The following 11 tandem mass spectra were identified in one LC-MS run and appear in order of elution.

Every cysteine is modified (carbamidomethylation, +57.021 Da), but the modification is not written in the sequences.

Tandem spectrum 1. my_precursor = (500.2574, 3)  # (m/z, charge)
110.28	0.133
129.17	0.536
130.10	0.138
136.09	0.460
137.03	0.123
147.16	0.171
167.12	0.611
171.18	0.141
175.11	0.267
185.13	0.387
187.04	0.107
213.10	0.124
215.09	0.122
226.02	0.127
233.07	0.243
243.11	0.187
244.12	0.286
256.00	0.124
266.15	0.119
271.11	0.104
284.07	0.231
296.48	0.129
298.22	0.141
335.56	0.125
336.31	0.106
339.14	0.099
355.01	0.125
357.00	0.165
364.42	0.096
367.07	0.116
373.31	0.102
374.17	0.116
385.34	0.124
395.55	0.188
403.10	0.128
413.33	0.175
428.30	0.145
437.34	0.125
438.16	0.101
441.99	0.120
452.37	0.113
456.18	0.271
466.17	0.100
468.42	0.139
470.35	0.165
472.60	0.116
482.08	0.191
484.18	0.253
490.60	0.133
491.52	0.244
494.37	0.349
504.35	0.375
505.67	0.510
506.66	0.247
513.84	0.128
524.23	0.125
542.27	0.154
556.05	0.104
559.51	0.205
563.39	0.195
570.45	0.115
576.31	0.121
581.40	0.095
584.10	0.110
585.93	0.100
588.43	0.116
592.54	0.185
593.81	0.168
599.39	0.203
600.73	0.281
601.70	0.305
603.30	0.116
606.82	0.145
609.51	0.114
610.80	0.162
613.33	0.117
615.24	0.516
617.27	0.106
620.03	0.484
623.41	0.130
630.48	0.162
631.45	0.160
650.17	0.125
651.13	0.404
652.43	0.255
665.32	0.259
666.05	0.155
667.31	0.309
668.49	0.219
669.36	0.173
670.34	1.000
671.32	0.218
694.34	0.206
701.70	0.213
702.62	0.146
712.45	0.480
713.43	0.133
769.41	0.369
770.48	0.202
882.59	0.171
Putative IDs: {"EMLDKLVGEEAHK": 0.99}
Explained peaks:
y6	670.34
y1-H2O	129.17
y9++	505.67
y11++	620.03
y7	769.41
precursor-H2O+++	494.37
y4	484.18
a2	233.07
y2	284.07
y6 isotope	671.32
y7 isotope	770.48
y10++	563.39
y8	882.59
y1	147.16
immonium H	110.28
y7++	385.34
y8++	441.99
y5	613.33
b3	374.17
b5	617.27

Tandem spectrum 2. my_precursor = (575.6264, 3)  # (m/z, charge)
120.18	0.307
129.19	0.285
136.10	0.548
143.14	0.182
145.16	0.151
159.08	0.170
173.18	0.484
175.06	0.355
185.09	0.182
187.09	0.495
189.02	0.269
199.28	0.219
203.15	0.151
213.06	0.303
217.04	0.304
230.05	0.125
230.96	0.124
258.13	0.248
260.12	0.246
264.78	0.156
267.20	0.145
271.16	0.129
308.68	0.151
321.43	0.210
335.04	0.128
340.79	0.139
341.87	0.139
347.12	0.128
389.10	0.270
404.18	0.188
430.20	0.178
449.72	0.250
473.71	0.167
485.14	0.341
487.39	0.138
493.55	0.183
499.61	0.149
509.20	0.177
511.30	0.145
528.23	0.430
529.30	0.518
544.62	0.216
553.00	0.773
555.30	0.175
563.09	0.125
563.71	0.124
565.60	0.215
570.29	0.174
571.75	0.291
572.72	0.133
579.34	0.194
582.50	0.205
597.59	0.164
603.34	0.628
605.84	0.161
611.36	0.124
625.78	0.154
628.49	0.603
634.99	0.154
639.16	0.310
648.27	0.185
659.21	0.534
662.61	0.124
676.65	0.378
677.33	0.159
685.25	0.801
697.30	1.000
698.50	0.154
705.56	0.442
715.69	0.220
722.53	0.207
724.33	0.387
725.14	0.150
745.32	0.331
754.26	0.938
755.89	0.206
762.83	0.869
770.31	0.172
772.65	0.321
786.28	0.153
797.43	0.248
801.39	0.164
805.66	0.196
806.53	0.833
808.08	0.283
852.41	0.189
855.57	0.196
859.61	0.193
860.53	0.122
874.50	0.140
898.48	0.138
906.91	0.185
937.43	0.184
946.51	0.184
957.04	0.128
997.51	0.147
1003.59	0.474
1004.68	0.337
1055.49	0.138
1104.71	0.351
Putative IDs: {"LSDGFTTGSSIMPQKR": 0.99}
Explained peaks:
y14++	762.83
y15++	806.53
y10++	553.00
y11++	603.34
y5	659.21
a2	173.18
y9	1003.59
y13++	705.56
y4	528.23
y12++	676.65
y1	175.06
y10	1104.71
y9 isotope	1004.68
y6	772.65
immonium F	120.18
b7	722.53
y7	859.61
y8	946.51
y8++	473.71
y4-NH3	511.30
y7 isotope	860.53

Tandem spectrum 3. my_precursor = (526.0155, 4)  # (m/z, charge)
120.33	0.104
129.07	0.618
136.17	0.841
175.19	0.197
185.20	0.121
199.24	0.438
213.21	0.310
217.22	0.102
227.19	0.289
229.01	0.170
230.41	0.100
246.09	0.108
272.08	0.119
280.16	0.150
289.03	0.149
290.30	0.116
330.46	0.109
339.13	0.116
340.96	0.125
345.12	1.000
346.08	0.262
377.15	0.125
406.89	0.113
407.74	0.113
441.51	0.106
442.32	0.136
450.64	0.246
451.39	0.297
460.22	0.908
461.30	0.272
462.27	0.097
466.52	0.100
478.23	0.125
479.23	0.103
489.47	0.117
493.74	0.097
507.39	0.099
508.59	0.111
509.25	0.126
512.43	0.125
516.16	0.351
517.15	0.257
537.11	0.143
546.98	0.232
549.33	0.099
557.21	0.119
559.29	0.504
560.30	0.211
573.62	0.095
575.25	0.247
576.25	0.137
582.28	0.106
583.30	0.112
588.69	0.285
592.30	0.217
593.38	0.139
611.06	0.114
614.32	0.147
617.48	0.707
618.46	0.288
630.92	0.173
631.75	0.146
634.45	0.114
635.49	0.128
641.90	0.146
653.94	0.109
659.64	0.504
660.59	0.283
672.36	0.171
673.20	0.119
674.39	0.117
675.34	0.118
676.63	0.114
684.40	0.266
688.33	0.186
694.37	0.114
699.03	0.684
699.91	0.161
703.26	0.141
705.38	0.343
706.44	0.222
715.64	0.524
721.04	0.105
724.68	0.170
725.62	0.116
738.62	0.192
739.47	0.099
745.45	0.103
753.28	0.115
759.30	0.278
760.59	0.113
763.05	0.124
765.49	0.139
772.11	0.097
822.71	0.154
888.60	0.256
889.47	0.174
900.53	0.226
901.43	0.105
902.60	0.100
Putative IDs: {"SKFDNLYGCKESLVDGIR": 0.99}
Explained peaks:
y3	345.12
y4	460.22
immonium Y	136.17
y11++	617.48
y12++	699.03
b12++	715.64
y5	559.29
b6	705.38
y7	759.30
y4 isotope	461.30
y8	888.60
b5	592.30
y5 isotope	560.30
y1	175.19
y8 isotope	889.47
y6	672.36
b4	478.23
b13++	772.11

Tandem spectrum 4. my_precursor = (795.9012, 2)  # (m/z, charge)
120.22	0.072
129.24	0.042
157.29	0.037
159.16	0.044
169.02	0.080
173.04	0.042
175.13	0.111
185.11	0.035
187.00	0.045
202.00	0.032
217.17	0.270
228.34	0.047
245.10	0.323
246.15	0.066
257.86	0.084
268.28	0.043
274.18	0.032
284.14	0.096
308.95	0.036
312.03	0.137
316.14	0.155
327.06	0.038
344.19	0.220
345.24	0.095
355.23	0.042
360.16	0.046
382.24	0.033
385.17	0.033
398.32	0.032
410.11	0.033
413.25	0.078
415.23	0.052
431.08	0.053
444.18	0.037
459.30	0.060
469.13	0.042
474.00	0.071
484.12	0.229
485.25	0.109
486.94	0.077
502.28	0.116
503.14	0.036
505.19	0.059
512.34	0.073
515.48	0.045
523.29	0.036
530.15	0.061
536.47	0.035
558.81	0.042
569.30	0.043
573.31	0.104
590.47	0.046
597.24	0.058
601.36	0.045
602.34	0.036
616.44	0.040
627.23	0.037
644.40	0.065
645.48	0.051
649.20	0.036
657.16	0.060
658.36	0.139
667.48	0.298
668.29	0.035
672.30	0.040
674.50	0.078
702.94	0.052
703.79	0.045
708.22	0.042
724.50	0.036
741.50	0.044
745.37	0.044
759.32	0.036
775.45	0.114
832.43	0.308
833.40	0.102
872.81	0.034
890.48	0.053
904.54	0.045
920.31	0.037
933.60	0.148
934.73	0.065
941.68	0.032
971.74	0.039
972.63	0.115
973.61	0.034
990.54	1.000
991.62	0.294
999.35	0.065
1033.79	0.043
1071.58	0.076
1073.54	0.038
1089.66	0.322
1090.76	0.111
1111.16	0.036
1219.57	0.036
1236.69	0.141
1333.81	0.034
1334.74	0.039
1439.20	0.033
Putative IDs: {"ADAPFVGTGMEAVVAR": 0.99}
Explained peaks:
y10	990.54
y11	1089.66
y8	832.43
y13++	667.48
y10 isotope	991.62
b5-H2O	484.12
y9	933.60
y12	1236.69
b7	658.36
b5	502.28
y7	775.45
y11 isotope	1090.76
y1	175.13
a6	573.31
y8 isotope	833.40
y3	345.24
b2-H2O	169.02
y11-H2O	1071.58
immonium F	120.22
y2	246.15
y9 isotope	934.73
y6	644.40
y14++	702.94
b6	601.36
y5	515.48
a2	159.16
b4	355.23
b8	759.32
b5 isotope	503.14
y13	1333.81

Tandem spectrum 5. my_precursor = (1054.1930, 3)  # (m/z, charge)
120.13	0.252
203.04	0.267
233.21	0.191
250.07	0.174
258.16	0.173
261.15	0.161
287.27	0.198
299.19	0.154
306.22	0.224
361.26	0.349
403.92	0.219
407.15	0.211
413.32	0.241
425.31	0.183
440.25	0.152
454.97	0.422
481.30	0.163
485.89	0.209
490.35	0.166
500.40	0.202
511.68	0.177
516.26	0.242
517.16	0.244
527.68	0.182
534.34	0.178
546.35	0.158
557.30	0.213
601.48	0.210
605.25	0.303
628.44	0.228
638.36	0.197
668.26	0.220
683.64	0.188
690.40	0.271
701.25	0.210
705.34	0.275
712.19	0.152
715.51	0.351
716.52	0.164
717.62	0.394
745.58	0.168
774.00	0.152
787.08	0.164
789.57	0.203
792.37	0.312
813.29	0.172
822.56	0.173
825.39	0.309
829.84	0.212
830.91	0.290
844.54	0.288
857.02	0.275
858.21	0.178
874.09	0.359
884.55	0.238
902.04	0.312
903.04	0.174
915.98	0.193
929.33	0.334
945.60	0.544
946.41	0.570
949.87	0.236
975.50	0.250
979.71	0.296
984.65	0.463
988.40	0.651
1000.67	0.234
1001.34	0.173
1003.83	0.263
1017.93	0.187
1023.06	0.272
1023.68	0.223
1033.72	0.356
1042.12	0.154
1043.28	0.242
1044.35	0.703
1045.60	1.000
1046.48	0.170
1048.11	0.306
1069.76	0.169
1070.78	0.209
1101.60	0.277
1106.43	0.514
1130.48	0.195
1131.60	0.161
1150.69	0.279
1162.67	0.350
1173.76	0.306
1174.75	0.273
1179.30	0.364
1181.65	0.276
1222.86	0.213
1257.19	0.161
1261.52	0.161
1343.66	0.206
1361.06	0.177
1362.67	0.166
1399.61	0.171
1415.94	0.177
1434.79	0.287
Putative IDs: {"SDADQEASGVLIGSGIGGIGTIYDASVTLHEK": 0.99}
Explained peaks:
y21++	1044.35
y20++	988.40
y13++	717.62
y24++	1179.30
y10	1162.67
precursor-H2O+++	1048.11
y16++	830.91
y23++	1150.69
b2	203.04
b5	517.16
y3	413.32
y8	884.55
y25++	1222.86
y11++	638.36
y18++	915.98
y2-H2O	258.16
y7	813.29
y14++	774.00

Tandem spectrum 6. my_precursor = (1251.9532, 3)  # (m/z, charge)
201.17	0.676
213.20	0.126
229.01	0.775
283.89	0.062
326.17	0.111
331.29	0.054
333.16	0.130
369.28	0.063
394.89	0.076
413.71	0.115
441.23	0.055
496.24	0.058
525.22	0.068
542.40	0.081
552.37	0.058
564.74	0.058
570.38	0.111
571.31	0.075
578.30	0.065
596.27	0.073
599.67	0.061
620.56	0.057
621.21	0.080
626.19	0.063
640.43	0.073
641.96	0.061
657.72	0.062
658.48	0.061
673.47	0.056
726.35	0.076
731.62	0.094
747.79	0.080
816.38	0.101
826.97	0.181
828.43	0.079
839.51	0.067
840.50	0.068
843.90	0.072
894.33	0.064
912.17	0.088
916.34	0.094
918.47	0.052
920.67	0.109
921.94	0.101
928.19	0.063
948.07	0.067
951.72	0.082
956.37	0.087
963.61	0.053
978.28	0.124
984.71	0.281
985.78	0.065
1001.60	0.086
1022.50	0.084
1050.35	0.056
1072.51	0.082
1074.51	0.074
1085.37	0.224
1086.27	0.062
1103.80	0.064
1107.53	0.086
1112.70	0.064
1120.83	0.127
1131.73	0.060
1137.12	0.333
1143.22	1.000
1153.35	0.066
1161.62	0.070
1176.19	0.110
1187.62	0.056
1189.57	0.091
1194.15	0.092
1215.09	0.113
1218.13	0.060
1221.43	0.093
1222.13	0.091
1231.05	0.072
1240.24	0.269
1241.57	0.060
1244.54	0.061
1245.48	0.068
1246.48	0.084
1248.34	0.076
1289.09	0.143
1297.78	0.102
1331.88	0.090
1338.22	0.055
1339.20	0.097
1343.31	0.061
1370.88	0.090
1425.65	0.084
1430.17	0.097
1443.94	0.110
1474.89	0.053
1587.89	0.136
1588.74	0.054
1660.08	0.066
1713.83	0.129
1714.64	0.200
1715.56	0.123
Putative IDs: {"DLVPDLTNFYAQHASIEPWLQTETPAPEKEWK": 0.90}
Explained peaks:
y29+++	1143.22
b2	229.01
a2	201.17
y29-H2O+++	1137.12
y8	984.71
y18++	1085.37
y22++	1289.09
y2	333.16
y29++	1713.83
y19++	1120.83
y30+++	1176.19
y24++ or y12	1443.94
y15++	920.67
y11-H2O	1297.78
y6	816.38
y20++	1189.57
y27+++	1072.51
y19+++	747.79
b10-NH3	1161.62
y8 isotope	985.78

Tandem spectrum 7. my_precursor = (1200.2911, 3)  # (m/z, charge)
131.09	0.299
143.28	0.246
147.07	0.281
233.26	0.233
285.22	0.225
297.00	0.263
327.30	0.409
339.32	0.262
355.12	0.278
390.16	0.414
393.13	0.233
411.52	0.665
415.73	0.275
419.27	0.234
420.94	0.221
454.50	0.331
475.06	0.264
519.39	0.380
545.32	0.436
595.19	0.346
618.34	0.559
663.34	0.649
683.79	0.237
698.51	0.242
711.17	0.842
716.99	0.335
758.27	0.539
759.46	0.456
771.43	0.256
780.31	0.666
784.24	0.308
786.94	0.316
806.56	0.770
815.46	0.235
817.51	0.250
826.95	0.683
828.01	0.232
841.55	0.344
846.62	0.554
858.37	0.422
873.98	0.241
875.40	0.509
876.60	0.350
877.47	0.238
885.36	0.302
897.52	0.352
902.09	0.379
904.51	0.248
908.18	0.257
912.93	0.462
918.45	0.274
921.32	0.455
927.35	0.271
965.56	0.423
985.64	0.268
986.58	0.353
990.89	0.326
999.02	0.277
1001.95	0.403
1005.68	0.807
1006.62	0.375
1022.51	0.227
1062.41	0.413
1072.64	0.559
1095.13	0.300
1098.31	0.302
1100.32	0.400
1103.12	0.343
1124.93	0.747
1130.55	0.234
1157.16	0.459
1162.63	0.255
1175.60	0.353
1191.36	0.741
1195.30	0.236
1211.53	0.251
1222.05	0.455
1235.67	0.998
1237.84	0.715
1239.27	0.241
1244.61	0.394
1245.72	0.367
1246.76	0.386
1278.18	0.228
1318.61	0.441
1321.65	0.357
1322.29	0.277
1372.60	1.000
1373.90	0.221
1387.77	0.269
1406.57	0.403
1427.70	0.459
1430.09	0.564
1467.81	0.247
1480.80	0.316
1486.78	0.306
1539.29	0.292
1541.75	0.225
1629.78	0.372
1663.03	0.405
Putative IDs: {"LGRPVAFGEDCVGEAAASAIAALKDGDVILLENTR": 0.90}
Explained peaks:
y12	1372.60
b25++	1235.67
y28++	1430.09
y9	1072.64
b29++	1427.70
y7	858.37
y3	390.16
b3	327.30
y11	1244.61
y4	519.39
b16	1629.78
y11 isotope	1245.72
b27++	1321.65
b20++	986.58
b9	927.35
y19++	985.64
y34+++	1162.63
y13-H2O	1467.81
b16++	815.46
b15-NH3	1541.75

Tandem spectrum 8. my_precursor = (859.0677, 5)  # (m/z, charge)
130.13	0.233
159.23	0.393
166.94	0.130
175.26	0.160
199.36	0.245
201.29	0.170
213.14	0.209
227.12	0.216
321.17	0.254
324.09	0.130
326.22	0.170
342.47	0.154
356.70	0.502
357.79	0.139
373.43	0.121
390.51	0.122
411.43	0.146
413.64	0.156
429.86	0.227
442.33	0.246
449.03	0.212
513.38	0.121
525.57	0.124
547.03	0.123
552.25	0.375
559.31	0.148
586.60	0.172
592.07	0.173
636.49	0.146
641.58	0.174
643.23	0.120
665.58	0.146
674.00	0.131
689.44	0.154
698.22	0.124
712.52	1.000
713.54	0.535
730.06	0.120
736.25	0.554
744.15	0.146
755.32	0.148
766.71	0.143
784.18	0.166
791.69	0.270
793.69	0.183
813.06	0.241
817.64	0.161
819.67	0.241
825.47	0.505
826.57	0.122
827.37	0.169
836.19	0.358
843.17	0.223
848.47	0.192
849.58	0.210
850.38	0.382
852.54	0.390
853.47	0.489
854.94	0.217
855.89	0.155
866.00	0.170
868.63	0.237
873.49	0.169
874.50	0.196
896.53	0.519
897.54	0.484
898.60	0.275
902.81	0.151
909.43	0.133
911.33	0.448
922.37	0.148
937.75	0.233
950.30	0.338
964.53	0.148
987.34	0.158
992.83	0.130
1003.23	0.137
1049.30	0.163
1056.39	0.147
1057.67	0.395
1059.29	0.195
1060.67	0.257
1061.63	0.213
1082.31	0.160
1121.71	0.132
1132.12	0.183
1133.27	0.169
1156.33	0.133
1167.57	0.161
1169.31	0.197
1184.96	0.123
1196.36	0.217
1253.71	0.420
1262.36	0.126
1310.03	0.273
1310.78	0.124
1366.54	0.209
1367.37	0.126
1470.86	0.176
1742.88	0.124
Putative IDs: {"RTALAQALAPEPDILLLDEPTNHLDLPAIEWLESELKR": 0.90}
Explained peaks:
b7	712.52
y12++	736.25
b7 isotope	713.54
b9	896.53
b8	825.47
b7++	356.70
y23+++	911.33
y27+++	1057.67
immonium W	159.23
y21+++	836.19
y22++	1310.03
y8	1060.67
b6++	321.17
b4	442.33
y8 isotope	1061.63
b9++	449.03
y23++	1366.54
y7	874.50
y12	1470.86
y1	175.26
b8 isotope	826.57
b5	513.38

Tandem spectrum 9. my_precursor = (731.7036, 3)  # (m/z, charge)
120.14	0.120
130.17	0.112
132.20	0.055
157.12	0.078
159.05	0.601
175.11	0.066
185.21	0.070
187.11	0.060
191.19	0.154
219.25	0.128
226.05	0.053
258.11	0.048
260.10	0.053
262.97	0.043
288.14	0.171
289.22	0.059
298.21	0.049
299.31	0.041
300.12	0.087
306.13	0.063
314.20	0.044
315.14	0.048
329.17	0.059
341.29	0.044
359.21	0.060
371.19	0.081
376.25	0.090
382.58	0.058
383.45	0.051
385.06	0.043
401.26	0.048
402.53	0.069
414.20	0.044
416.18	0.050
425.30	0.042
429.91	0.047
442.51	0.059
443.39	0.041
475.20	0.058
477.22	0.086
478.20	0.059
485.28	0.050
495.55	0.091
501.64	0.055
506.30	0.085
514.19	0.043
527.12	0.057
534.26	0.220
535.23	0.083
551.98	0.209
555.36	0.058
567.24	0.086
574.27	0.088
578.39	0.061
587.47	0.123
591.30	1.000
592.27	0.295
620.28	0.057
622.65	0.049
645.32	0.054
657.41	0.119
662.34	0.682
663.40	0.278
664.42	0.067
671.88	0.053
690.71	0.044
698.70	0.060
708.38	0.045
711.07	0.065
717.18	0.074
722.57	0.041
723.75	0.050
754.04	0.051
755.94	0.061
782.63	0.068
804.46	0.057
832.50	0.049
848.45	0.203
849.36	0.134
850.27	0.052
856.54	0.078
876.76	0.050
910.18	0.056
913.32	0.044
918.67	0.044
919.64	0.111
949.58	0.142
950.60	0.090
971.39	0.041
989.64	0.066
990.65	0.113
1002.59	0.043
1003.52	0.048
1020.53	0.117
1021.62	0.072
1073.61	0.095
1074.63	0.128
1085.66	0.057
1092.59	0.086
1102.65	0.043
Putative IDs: {"FASAEILADAIAATWAGGTSNR": 0.99}
Explained peaks:
y6	591.30
y7	662.34
immonium W	159.05
y6 isotope	592.27
y7 isotope	663.40
y5	534.26
b11++	551.98
y8	848.45
b3-H2O	288.14
a2	191.19
y9	949.58
y8 isotope	849.36
b2	219.25
b12++	587.47
immonium F	120.14
y10	1020.53
y3	376.25
y9 isotope	950.60
y6-NH3	574.27
y4	477.22
b5	506.30
y5 isotope	535.23
y1-H2O	157.12
y10 isotope	1021.62
b10	989.64
y1	175.11
b3	306.13
y7-NH3	645.32
y10-NH3	1003.52
b11	1102.65

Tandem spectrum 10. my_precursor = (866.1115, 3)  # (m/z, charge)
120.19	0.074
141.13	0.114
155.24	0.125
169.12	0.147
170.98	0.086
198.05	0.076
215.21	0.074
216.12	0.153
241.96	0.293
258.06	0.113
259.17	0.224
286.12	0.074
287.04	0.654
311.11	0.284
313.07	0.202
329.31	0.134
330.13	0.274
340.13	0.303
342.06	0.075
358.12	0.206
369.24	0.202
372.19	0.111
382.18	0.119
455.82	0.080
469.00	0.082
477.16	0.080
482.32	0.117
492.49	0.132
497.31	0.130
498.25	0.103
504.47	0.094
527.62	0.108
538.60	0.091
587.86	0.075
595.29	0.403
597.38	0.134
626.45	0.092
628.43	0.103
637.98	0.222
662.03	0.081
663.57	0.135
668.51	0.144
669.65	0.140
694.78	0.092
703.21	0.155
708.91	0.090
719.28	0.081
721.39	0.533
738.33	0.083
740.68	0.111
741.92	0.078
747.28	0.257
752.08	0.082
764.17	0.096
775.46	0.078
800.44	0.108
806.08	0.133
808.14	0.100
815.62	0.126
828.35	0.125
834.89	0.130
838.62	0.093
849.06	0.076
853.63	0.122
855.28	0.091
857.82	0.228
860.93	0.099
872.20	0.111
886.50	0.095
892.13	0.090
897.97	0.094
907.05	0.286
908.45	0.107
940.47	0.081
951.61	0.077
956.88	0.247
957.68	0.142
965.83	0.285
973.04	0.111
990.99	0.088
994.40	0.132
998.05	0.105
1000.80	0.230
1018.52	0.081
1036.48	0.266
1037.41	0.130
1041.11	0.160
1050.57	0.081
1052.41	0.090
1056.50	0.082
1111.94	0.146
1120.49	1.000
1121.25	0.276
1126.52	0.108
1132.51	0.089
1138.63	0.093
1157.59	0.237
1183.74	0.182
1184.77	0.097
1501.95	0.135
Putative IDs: {"ASGAAPAAAWIEGFLEDSGTVLIHGR": 0.99}
Explained peaks:
y21++	1120.49
b4	287.04
y5	595.29
b5-H2O	340.13
y10-H2O or y19++	1036.48
y21+++	747.28
y18++	1000.80
b5	358.12
y3	369.24
b3	216.12
b8	597.38
y15++	815.62
y4	482.32
y16++	872.20
b3-H2O	198.05
immonium F	120.19
y2-NH3	215.21

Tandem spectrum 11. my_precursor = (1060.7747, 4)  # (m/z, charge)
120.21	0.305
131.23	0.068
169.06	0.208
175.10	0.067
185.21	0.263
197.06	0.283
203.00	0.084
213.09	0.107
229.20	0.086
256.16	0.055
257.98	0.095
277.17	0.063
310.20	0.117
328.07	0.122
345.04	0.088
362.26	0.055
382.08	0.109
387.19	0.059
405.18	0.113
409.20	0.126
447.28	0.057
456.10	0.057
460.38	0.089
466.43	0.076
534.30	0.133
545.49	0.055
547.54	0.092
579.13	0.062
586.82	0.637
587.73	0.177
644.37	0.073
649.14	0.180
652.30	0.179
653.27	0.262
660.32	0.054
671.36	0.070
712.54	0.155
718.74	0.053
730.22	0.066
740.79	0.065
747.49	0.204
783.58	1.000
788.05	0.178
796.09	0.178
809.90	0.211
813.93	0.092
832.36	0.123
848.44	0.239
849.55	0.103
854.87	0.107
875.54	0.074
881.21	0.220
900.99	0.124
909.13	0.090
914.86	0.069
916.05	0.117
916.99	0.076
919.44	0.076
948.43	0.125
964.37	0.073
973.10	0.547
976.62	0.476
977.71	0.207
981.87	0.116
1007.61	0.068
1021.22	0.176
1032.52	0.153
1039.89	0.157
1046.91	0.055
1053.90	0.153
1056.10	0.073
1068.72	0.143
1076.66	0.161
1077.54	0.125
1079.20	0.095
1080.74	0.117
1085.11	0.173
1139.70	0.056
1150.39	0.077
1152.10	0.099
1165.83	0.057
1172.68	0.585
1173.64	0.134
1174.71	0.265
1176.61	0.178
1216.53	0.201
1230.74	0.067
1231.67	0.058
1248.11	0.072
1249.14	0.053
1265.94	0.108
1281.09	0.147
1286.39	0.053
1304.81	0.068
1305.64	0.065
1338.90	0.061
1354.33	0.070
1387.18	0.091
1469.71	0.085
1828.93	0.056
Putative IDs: {"VLPVPMMNIVNGGAHADNPIDFQEFMVMPVGATSLSDAVR": 0.99}
Explained peaks:
y12++	586.82
y12	1172.68
y10	976.62
immonium F	120.21
a2	185.21
y8	848.44
y10 isotope	977.71
y7	747.49
b23++	1216.53
y13++	652.30
b20++	1021.22
b10-H2O	1076.66
b24++	1281.09
y12 isotope	1173.64
b4	409.20
b10-H2O isotope	1077.54
b18++	916.05
b3	310.20
b2	213.09
y8 isotope	849.55
b22++	1152.10
y5	547.54
y4	460.38
y3	345.04
y9	919.44
b25++	1354.33
b13-H2O	1304.81
y1	175.10
y2-H2O	256.16
y6	660.32

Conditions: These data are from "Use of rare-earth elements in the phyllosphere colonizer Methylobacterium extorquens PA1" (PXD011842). The sample derives from Methylorubrum extorquens PA1. Recorded for this sample: strain: PA1; material: bacterial cells. Protein digestion was performed with trypsin. Spectra were recorded on Orbitrap Fusion using HCD fragmentation. Fragment m/z values are accurate only to about 0.5.